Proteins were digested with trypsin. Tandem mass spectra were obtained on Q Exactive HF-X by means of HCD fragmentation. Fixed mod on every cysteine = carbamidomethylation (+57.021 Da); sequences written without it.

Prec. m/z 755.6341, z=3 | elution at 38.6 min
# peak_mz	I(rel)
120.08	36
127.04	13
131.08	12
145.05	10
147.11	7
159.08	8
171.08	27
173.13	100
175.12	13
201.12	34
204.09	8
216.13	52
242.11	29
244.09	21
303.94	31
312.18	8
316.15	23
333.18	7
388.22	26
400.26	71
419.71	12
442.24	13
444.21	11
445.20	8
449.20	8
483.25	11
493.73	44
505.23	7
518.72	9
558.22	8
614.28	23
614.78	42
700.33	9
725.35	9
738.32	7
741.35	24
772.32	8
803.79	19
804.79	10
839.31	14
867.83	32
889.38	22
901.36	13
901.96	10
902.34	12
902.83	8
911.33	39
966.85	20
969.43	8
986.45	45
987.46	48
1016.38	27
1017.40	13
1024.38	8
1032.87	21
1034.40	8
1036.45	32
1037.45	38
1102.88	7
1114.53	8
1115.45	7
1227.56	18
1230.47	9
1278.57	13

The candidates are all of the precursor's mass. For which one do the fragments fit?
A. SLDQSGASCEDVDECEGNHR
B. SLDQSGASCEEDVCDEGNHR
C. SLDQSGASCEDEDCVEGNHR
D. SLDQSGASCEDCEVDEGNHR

A.

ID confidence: very strong
Ion assignments: {"a2": 173.13, "y1": 175.12, "b2": 201.12, "y2": 312.18, "b3": 316.15, "b4": 444.21, "y4": 483.25, "y9^2": 558.22, "y6": 772.32, "y13^2": 803.79, "y14^2": 839.31, "y15^2": 867.83, "y7": 901.36, "y16-H2O^2": 902.34, "y16-NH3^2": 902.83, "y16^2": 911.33, "y17-NH3^2": 966.85, "y8": 1016.38, "b10-H2O": 1017.40, "y18-NH3^2": 1024.38, "y18^2": 1032.87, "y9": 1115.45, "y10": 1230.47}